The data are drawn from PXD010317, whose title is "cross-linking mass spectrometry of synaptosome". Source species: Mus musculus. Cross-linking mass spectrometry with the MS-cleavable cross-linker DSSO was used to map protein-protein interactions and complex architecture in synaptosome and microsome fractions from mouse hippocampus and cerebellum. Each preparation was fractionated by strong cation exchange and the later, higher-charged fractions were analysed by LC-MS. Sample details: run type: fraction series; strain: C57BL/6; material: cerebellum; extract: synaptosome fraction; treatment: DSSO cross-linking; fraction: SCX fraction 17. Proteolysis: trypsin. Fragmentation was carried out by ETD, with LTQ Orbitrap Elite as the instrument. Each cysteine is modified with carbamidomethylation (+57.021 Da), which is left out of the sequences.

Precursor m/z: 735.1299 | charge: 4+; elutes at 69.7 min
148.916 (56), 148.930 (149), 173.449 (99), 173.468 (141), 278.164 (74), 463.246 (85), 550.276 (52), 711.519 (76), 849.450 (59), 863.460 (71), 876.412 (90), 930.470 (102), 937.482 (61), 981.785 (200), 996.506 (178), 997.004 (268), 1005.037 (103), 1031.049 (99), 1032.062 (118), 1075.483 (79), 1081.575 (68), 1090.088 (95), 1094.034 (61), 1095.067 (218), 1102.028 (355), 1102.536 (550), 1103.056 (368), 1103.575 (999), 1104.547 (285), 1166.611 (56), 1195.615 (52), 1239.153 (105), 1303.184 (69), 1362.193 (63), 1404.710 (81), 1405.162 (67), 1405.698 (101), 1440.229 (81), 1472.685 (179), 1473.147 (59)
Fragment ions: [(278.164, "z2 +FK"), (463.246, "z4 +QG"), (550.276, "z5 +S"), (876.412, "z9"), (1005.037, "z19(2+)"), (930.470, "c8"), (1032.062, "c18(2+)"), (1166.611, "c21(2+) +GPD"), (1404.710, "c26(2+)")]
Sequence: ISQPEDSRQPSNVIRQPLGPDGSQGFK (fairly confident, 90%)
Modified residues: none
Elemental formula: C125H201N39O43
Precursor mass error: +5.6 ppm
Intensity explained: 13%
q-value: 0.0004
Source protein: SUZ RNA-binding domain-containing (Szrd1, Q6NXN1)
Protein positions: 123-149
Taxon: Mus musculus
Stretches of unproven order: I1-R8, Q9-L18, G19-D21, Q24-G25